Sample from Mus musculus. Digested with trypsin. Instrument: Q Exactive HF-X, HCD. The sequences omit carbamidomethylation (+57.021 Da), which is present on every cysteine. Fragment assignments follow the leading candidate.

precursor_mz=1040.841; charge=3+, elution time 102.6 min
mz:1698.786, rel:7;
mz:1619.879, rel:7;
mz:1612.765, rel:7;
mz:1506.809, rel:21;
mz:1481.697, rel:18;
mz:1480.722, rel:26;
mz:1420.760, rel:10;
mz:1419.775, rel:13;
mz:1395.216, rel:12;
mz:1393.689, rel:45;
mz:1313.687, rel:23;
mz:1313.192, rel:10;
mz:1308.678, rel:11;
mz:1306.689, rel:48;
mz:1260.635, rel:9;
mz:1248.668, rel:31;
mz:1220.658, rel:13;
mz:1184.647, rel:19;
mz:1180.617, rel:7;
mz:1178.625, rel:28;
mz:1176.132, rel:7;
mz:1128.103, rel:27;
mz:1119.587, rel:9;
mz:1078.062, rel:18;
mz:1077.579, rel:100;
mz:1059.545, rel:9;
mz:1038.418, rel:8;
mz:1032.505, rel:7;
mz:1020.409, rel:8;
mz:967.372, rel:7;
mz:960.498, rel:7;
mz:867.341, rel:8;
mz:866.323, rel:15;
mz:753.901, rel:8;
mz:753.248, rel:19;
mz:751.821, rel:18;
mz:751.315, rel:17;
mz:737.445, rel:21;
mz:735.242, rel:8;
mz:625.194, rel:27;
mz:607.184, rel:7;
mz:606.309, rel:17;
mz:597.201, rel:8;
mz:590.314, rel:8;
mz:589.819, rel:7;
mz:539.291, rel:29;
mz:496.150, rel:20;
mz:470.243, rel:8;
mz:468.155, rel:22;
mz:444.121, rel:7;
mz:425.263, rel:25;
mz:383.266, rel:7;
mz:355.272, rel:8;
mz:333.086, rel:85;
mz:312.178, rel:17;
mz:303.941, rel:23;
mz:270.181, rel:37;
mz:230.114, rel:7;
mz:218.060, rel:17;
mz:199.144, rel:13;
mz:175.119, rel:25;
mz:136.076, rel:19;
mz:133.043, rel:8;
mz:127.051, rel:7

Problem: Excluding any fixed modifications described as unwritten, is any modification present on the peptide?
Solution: None.

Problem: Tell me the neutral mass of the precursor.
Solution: Result 3119.501 Da; calc: (m/z − 1.00728) × 3.

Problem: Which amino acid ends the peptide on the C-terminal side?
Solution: It is arginine (R).

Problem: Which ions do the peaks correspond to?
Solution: 175.119 = y1, 312.178 = y2, 425.263 = y3, 737.445 = y6, 1077.579 = y9, 539.291 = y9^2, 1178.625 = y10, 589.819 = y10^2, 1306.689 = y12, 1419.775 = y13, 1506.809 = y14, 753.901 = y14^2, 1619.879 = y15, 1128.103 = y21^2, 1184.647 = y22^2, 1248.668 = y24^2, 1313.192 = y25^2, 1480.722 = y28^2, 218.060 = b2, 333.086 = b3, 496.150 = b4, 625.194 = b5, 753.248 = b7, 866.323 = b8, 967.372 = b9, 1038.418 = b10, 1119.587 = y21-NH3^2, 1176.132 = y22-NH3^2, 607.184 = b5-H2O, 735.242 = b7-H2O, 1020.409 = b10-H2O, 133.043 = a1, 468.155 = a4, 597.201 = a5, 230.114 = int(TQ), 136.076 = imm(Y), 1313.687 = y25^2 isotope

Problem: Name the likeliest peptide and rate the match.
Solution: CGDYEGALTAYTQALSLGATPQDQAILHR (prob. 99%)
Probably mixed in: VVALSMSPVDDTFISGSLDK [z=2] - 199.144 = b2, 270.181 = b3, 383.266 = b4, 606.309 = y6, 1393.689 = y13, 1698.786 = y16